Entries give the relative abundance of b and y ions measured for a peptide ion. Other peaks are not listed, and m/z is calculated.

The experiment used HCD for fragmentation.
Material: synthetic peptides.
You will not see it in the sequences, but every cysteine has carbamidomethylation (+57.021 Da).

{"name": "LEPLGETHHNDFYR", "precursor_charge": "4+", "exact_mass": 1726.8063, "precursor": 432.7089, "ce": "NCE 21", "mzs": [243.134, 426.193, 463.550, 485.251, 494.723, 495.901, 545.247, 638.279, 694.821, 695.823, 714.321], "intensities": [14, 3, 1, 2, 1, 100, 3, 21, 10, 3, 1], "label": ["b2+", "y6++", "y11+++", "y3+", "y7++", "y12+++", "y8++", "y10++", "y11++", "b12++", "y5+"]}

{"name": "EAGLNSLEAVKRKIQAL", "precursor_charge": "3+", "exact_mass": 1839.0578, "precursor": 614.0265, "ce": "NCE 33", "mzs": [132.102, 201.087, 258.108, 331.198, 371.193, 513.843, 572.377, 578.364, 634.906, 678.422, 728.478, 735.444, 755.441, 791.986, 820.496, 856.015, 955.641, 1026.678, 1155.721], "intensities": [4, 11, 53, 4, 2, 5, 3, 12, 19, 35, 3, 100, 8, 26, 65, 21, 3, 9, 8], "label": ["y1+", "b2+", "b3+", "y3+", "b4+", "y9++", "y5+", "y10++", "y11++", "y12++", "y6+", "y13++", "b14++", "y14++", "y15++", "y16++", "y8+", "y9+", "y10+"]}

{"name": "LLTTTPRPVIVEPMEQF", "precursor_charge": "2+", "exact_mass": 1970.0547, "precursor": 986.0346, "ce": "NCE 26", "mzs": [166.086, 227.175, 294.145, 328.223, 423.187, 530.318, 651.281, 660.898, 709.424, 721.379, 780.323, 783.472, 839.466, 879.392, 903.495, 979.594, 1092.678, 1191.746, 1320.789, 1441.751, 1542.798, 1548.882, 1677.924], "intensities": [5, 7, 22, 5, 7, 4, 78, 2, 7, 4, 11, 5, 5, 4, 9, 4, 15, 33, 100, 13, 4, 11, 15], "label": ["y1+", "b2+", "y2+", "b3+", "y3+", "b5+", "y5+", "b12++", "b13++", "y12++", "y6+", "b7+", "b15++", "y7+", "b16++", "b9+", "b10+", "b11+", "b12+", "y12+", "y13+", "b14+", "b15+"]}

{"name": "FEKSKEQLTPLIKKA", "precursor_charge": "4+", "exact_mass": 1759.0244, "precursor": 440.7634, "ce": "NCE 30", "mzs": [218.150, 230.168, 277.118, 310.674, 335.237, 346.245, 364.529, 375.195, 385.760, 396.880, 405.213, 434.575, 439.224, 442.302, 452.613, 459.329, 492.245, 495.312, 495.766, 546.290, 572.413, 594.817, 620.340, 651.359, 669.466, 678.417, 770.513, 877.441, 1091.573], "intensities": [88, 11, 51, 3, 92, 75, 20, 5, 16, 4, 7, 7, 25, 8, 8, 91, 5, 37, 18, 92, 18, 21, 8, 14, 100, 12, 9, 13, 5], "label": ["y2+", "y4++", "b2+", "b5++", "y6++", "y3+", "b9+++", "b6++", "y7++", "b10+++", "b3+", "b11+++", "b7++", "y8++", "y12+++", "y4+", "b4+", "y13+++", "b8++", "b9++", "y5+", "b10++", "b5+", "b11++", "y6+", "y12++", "y7+", "b7+", "b9+"]}

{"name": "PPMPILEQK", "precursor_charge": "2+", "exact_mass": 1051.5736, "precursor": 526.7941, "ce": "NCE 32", "mzs": [147.113, 195.113, 275.171, 326.153, 364.221, 404.214, 423.206, 429.741, 478.268, 517.298, 536.290, 649.374, 727.435, 778.417, 858.475, 906.475, 955.528], "intensities": [19, 8, 17, 23, 21, 6, 1, 5, 26, 13, 17, 23, 100, 36, 19, 10, 48], "label": ["y1+", "b2+", "y2+", "b3+", "y6++", "y3+", "b4+", "y7++", "y8++", "y4+", "b5+", "b6+", "y6+", "b7+", "y7+", "b8+", "y8+"]}

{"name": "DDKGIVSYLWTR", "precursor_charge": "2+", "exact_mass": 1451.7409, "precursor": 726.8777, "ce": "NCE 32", "mzs": [175.119, 276.167, 359.156, 416.178, 462.246, 529.262, 575.330, 611.851, 628.330, 669.364, 715.362, 738.393, 825.425, 924.494, 991.509, 1037.578, 1094.599, 1222.694], "intensities": [10, 6, 10, 37, 11, 26, 10, 32, 9, 12, 2, 17, 69, 100, 1, 23, 82, 2], "label": ["y1+", "y2+", "b3+", "b4+", "y3+", "b5+", "y4+", "y10++", "b6+", "y11++", "b7+", "y5+", "y6+", "y7+", "b9+", "y8+", "y9+", "y10+"]}

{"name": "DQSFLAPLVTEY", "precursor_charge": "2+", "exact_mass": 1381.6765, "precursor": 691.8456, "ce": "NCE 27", "mzs": [182.081, 244.093, 311.124, 331.125, 412.171, 478.193, 511.240, 591.277, 662.314, 721.377, 759.367, 792.414, 872.451, 905.498, 971.520, 1072.567, 1201.610], "intensities": [40, 47, 17, 18, 40, 12, 11, 24, 52, 100, 4, 33, 19, 2, 19, 6, 3], "label": ["y1+", "b2+", "y2+", "b3+", "y3+", "b4+", "y4+", "b5+", "b6+", "y6+", "b7+", "y7+", "b8+", "y8+", "b9+", "b10+", "b11+"]}

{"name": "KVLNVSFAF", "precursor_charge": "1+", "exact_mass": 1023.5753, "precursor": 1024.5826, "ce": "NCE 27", "mzs": [455.298, 554.366, 641.398, 788.466, 797.419, 859.504], "intensities": [10, 76, 34, 65, 12, 100], "label": ["b4+", "b5+", "b6+", "b7+", "y7+", "b8+"]}